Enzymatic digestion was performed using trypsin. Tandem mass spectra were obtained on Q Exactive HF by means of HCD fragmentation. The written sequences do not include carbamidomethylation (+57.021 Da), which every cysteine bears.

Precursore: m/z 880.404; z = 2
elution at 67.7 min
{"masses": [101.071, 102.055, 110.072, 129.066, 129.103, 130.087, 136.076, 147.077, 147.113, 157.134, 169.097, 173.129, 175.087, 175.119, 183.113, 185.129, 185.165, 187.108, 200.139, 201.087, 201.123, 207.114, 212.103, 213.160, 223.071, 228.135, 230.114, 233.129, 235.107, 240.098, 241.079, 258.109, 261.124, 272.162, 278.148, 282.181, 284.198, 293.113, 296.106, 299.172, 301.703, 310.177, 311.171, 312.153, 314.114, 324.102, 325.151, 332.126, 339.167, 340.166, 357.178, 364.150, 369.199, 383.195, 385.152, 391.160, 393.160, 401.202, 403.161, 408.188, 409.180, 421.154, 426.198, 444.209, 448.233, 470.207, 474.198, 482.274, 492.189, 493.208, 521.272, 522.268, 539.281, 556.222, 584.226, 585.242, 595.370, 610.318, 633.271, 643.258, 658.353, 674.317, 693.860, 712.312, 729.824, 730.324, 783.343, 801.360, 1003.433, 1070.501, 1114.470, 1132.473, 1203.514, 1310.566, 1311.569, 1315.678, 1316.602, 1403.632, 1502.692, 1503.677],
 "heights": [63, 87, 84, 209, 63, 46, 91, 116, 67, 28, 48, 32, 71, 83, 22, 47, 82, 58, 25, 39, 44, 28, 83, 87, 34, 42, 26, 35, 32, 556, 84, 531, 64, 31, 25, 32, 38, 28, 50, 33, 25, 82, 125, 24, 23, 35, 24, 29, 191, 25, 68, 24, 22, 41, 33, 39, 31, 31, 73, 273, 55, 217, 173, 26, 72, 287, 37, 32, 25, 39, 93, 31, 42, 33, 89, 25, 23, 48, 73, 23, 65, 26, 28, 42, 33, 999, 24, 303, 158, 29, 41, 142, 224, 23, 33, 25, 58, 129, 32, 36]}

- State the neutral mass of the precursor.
  1758.793 Da, the result of (m/z minus 1.00728) times 2.

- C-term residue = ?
  The residue is lysine (K).

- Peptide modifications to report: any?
  Yes, oxidation on W8.

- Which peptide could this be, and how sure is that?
  EQVSLAEW(+15.99)APYCYK
P(correct): 0.90
Lower-ranked matches: none found

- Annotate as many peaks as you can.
  730.32 is y5, 240.10 is b2-H2O, 258.11 is b2, 801.36 is y6, 470.21 is y3, 1203.51 is y9, 421.15 is internal-PYC, 339.17 is b3-H2O, 426.20 is b4-H2O, 1003.43 is y7, 1132.47 is y8, 1403.63 is y11, 136.08 is immonium Y, 102.06 is a1, 241.08 is b2-NH3, 310.18 is y2, 403.16 is internal-AEW(+15.99), 633.27 is y4, 357.18 is b3, 147.11 is y1, 261.12 is internal-PY, 101.07 is immonium Q, 129.10 is y1-H2O, 1316.60 is y10, 187.11 is internal-VS, 296.11 is internal-YC-CO, 169.10 is internal-AP, 610.32 is b6-H2O, 185.13 is internal-LA, 130.09 is y1-NH3, 201.12 is internal-SL, 539.28 is b5-H2O, 228.14 is internal-QV, 1114.47 is y8-H2O, 201.09 is internal-AE, 474.20 is internal-AEW(+15.99)A, 324.10 is internal-YC, 233.13 is internal-PY-CO, 385.15 is internal-AEW(+15.99)-H2O, 173.13 is internal-SL-CO, 1502.69 is y12, 401.20 is internal-SLAE, 272.16 is internal-SLA, 332.13 is internal-EW(+15.99), 157.13 is internal-LA-CO, 230.11 is a2, 444.21 is b4, 492.19 is internal-APYC, 200.14 is internal-QV-CO, 314.11 is internal-EW(+15.99)-H2O, 183.11 is internal-SL-H2O

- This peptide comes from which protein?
  Receptor-like protein kinase FERONIA (FER, Q9SCZ4), residues 745 to 758 (other genes whose proteins hold it: 4).

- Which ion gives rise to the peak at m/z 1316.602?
  That peak, m/z 1316.602, is y10: the last 10 residues (LAEWAPYCYK), charge 1+.

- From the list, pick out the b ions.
  b2, b3 and b4.